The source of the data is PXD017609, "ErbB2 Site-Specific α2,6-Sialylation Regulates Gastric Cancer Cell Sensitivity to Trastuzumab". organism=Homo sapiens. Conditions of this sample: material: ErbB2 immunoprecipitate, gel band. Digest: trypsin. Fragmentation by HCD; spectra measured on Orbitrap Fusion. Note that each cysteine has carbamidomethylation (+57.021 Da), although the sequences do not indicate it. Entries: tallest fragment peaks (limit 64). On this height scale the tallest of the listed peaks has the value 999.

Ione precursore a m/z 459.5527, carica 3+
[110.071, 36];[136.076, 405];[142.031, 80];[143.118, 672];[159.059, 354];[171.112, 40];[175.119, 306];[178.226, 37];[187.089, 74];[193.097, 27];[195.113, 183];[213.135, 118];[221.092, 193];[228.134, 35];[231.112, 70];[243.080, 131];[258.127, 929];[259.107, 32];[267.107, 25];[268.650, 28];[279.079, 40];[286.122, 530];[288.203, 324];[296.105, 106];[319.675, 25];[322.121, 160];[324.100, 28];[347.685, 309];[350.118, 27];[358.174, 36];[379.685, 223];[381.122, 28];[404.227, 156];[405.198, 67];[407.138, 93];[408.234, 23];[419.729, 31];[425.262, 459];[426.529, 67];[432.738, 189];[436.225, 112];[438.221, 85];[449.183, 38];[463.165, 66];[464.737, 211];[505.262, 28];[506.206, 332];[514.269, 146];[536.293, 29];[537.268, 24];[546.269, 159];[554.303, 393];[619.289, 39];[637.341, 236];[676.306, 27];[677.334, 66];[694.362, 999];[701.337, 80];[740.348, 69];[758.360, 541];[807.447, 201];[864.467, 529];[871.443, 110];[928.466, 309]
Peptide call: [+26.0157]-VCYGLGM[+15.9949]EHLR
Conf.: high
Precursor mass error: -1.0 ppm
Intensity explained: 85%
Cleavages seen: 9 of 10
Organism: Homo sapiens
Annotated peaks: 175.119 y1, 288.203 y2, 425.262 y3, 213.135 y3(2+), 554.303 y4, 701.337 y5, 758.360 y6, 379.685 y6(2+), 871.443 y7, 436.225 y7(2+), 928.466 y8, 464.737 y8(2+), 546.269 y9(2+), 286.122 b2, 449.183 b3, 506.206 b4, 619.289 b5, 676.306 b6, 408.234 y3-NH3, 536.293 y4-H2O, 268.650 y4-H2O(2+), 637.341 y5-CH4SO, 694.362 y6-CH4SO, 740.348 y6-H2O, 347.685 y6-CH4SO(2+), 807.447 y7-CH4SO, 404.227 y7-CH4SO(2+), 864.467 y8-CH4SO, 432.738 y8-CH4SO(2+), 514.269 y9-CH4SO(2+), 258.127 a2, 438.221 precursor-CH4SO(3+), 143.118 internal-GL-CO, 171.112 internal-GL, 193.097 internal-YG-CO, 221.092 internal-YG, 228.134 internal-GLG, 267.107 internal-EH, 296.105 internal-CY-CO, 324.100 internal-CY, 381.122 internal-CYG, 110.071 H immonium, 136.076 Y immonium